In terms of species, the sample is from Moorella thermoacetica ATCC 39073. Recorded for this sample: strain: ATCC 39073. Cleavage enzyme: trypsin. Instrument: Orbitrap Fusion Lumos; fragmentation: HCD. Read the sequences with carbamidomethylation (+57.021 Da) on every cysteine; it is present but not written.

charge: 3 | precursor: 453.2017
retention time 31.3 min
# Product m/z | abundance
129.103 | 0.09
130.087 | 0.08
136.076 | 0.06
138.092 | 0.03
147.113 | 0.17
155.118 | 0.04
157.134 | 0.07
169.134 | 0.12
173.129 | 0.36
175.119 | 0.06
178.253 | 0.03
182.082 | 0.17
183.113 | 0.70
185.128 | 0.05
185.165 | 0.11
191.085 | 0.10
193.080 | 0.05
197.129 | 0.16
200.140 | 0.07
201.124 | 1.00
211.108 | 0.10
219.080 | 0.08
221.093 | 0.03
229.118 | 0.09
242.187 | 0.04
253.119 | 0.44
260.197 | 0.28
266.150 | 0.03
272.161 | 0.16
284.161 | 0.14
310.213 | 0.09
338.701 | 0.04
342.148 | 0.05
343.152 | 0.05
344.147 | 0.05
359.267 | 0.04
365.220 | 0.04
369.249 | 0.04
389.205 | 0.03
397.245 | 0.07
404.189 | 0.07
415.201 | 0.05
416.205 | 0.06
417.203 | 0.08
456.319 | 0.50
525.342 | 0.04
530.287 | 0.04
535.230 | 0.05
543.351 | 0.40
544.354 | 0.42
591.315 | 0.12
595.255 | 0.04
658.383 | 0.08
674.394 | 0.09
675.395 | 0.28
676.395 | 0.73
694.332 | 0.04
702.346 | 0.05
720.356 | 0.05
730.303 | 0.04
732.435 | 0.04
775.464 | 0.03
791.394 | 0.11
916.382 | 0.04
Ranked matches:
  KGDMYVEMGGN(deam)R (prob. 50%)
Neutral mass: 1356.583 Da
Peaks accounted for:
y1	175.119
y4	404.189
y5	535.230
b5	595.255
immonium Y	136.076